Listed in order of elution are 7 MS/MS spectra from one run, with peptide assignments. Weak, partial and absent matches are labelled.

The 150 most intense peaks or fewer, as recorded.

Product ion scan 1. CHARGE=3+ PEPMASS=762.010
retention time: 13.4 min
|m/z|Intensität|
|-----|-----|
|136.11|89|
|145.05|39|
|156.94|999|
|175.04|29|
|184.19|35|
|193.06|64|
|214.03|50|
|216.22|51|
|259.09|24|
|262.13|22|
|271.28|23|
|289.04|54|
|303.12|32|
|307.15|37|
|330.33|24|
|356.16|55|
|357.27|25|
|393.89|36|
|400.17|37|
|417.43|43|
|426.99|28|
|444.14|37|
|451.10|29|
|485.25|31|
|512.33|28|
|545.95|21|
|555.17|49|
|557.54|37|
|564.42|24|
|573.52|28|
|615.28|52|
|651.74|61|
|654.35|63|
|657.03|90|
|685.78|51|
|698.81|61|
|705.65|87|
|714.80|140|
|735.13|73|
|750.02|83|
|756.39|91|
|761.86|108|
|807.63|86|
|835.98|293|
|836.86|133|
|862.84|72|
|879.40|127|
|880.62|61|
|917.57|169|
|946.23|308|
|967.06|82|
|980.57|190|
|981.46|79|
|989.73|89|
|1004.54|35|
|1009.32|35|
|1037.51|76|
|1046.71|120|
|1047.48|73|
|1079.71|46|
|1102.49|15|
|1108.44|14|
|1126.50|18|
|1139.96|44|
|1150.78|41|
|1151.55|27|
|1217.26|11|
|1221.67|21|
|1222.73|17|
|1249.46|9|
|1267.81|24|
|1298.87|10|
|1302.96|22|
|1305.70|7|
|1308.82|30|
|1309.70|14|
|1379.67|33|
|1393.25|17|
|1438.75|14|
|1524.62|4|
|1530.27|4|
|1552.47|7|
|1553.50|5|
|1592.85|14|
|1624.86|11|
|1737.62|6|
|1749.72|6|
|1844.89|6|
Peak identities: -
Best hit: none found

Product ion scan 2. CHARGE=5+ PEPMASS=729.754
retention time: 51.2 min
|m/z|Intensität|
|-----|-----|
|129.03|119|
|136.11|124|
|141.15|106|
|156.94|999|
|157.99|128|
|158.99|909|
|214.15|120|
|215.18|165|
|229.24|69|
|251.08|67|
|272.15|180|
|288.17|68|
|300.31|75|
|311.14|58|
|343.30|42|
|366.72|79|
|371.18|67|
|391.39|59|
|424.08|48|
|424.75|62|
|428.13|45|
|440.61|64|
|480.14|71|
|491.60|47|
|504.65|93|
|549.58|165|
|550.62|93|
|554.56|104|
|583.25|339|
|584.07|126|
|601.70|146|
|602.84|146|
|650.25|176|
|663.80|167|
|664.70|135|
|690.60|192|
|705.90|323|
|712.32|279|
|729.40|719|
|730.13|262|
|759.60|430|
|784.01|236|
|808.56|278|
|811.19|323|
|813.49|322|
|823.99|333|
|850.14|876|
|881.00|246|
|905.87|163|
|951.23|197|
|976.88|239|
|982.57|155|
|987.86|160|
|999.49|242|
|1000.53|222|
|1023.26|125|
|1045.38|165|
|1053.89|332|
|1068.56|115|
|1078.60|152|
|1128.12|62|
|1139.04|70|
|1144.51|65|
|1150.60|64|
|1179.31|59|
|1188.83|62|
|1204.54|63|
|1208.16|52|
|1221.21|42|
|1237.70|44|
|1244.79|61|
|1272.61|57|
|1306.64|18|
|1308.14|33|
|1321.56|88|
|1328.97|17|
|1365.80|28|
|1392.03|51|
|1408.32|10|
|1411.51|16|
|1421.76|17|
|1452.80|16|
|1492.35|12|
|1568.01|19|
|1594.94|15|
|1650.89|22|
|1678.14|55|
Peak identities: -
Best hit: no reliable match

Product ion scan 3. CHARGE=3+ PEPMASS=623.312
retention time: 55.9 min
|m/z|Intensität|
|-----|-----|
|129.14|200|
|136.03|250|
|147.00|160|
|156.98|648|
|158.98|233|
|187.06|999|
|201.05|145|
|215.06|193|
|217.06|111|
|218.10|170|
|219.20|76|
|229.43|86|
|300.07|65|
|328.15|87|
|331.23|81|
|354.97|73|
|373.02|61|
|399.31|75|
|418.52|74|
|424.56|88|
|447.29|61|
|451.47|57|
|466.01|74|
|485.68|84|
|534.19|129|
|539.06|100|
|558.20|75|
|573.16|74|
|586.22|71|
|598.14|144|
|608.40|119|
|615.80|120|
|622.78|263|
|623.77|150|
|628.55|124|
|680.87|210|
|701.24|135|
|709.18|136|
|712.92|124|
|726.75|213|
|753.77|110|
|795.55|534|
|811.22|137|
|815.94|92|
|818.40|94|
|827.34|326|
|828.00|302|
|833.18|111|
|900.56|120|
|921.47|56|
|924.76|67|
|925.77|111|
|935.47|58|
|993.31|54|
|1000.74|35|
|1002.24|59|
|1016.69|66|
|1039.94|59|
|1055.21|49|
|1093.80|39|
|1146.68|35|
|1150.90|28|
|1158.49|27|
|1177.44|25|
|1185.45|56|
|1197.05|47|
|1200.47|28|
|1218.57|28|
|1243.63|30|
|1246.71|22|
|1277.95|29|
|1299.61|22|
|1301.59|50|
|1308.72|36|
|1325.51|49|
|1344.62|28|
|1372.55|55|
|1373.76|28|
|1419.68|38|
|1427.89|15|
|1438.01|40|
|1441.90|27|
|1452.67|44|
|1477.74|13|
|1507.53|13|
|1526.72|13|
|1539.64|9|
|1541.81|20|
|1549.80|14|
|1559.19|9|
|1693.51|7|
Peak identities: -
Best hit: unassigned

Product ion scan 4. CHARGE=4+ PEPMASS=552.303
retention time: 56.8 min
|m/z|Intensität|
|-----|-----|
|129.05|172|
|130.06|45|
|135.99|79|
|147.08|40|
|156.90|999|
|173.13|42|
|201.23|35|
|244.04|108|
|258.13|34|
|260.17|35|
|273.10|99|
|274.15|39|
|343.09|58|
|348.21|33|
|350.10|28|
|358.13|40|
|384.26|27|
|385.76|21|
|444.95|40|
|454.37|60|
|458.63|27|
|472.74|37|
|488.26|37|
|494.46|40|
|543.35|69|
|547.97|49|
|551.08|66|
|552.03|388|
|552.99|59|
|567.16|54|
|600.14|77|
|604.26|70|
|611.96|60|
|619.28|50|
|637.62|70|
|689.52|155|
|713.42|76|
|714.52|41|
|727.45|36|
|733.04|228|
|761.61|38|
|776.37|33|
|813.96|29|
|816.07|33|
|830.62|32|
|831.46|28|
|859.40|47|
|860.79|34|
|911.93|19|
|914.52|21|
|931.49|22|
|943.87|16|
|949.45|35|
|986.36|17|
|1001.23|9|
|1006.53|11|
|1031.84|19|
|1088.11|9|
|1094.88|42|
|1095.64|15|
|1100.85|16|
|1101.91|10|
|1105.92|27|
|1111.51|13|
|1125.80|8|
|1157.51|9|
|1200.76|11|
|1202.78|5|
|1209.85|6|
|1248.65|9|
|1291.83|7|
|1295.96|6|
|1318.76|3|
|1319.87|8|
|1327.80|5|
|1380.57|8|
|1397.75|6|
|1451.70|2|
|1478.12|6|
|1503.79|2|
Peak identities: -
Best hit: none found

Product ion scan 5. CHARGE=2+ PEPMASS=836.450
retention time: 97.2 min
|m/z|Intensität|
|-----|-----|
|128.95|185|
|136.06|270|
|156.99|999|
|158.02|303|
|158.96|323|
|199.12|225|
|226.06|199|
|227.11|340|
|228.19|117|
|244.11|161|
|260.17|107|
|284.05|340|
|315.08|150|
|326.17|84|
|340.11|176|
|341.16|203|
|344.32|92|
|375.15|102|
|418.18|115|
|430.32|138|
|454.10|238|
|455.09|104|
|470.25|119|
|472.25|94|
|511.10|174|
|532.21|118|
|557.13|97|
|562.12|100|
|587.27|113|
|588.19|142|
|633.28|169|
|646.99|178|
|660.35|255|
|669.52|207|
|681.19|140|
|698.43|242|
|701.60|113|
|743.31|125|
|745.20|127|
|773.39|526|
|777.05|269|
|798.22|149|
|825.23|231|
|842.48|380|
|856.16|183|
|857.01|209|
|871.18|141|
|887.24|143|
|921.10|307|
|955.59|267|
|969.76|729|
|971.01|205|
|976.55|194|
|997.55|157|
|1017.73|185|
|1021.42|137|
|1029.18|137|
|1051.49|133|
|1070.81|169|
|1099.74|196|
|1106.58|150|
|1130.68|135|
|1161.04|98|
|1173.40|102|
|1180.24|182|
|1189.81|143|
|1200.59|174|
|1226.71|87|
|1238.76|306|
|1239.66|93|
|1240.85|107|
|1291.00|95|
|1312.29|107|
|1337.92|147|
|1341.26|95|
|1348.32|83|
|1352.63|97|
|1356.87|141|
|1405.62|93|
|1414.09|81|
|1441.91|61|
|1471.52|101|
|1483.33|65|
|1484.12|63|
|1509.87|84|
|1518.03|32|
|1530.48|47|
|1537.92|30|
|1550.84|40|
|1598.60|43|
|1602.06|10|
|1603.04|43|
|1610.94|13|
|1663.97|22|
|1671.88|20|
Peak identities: 1099.74 = y9, 1200.59 = y10 +T, 344.32 = b3 +QSQ, 472.25 = b4 +K, 701.60 = b6 +TK, 997.55 = b9 +PQA, 156.99 = y1-H2O, 199.12 = b2-NH3, 326.17 = b3-H2O, 454.10 = b4-H2O, 136.06 = immonium Y
Best hit: QSQKTKPQATVHYR
Certainty: very low
Close rivals: none

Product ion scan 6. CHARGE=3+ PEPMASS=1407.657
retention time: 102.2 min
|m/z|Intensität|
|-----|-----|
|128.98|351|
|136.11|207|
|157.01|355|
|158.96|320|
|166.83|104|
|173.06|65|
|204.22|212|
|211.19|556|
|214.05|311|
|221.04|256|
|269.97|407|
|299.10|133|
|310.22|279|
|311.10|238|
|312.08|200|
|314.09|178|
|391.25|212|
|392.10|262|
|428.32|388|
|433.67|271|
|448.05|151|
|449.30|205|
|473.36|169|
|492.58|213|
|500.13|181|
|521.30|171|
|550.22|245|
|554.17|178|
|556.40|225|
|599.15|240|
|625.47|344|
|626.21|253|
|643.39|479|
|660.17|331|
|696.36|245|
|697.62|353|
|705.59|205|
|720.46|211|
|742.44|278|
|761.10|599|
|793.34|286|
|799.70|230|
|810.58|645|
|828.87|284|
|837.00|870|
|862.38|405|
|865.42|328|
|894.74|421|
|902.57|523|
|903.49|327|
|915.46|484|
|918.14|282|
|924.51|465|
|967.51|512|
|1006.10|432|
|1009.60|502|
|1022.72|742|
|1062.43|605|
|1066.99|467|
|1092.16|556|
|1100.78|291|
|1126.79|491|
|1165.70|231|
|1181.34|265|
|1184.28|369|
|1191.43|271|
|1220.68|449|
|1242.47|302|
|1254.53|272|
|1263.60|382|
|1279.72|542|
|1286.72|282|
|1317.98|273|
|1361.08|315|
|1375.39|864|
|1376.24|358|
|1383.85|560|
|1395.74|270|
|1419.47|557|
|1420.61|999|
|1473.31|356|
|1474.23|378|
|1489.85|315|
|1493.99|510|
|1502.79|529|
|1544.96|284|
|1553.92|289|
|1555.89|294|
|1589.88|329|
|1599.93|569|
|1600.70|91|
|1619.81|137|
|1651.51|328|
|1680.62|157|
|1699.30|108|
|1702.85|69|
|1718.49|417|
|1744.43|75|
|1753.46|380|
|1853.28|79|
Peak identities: -
Best hit: no reliable match

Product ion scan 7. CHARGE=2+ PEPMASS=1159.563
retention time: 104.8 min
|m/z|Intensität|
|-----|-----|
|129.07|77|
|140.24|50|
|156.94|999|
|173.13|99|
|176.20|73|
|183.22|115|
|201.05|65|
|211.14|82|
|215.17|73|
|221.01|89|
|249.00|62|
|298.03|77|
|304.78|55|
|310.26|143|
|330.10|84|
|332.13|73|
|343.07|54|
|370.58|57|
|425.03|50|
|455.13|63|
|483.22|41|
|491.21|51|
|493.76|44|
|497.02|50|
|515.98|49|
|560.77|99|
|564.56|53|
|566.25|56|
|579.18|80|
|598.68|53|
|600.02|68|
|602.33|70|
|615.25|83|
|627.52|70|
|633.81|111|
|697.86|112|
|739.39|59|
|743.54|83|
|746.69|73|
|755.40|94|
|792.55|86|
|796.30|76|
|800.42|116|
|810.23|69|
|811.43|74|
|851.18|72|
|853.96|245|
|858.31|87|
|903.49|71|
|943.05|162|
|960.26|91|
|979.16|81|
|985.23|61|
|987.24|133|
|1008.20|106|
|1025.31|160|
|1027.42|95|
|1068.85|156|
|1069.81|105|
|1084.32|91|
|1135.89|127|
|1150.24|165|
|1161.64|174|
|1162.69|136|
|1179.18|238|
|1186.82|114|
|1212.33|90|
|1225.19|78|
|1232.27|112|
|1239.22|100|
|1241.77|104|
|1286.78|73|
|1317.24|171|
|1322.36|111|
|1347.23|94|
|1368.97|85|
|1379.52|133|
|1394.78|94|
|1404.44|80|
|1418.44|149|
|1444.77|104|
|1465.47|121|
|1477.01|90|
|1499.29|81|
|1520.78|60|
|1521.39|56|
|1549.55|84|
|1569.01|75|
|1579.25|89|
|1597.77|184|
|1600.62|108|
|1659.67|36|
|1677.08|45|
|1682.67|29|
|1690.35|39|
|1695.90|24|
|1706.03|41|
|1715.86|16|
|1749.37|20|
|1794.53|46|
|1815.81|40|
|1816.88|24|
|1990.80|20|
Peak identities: -
Best hit: none found

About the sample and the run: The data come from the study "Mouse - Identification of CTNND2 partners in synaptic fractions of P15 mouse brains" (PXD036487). Organism: Mus musculus. Brain subcellular fractionation gave CHAPS-solubilised synaptic membranes; co-IP used anti-CTNND2 or IgG cross-linked to protein G magnetic beads; on-bead trypsin/LysC digestion; C18 StageTip desalting; LC-MS/MS on an Orbitrap Fusion. Recorded for this sample: strain: Swiss; material: brain synaptic membrane fraction; time: postnatal day 15. Protein cleavage by trypsin. Note that the data were acquired on Orbitrap Fusion with HCD fragmentation. Fragment masses are of low resolution, good to about 0.5 m/z.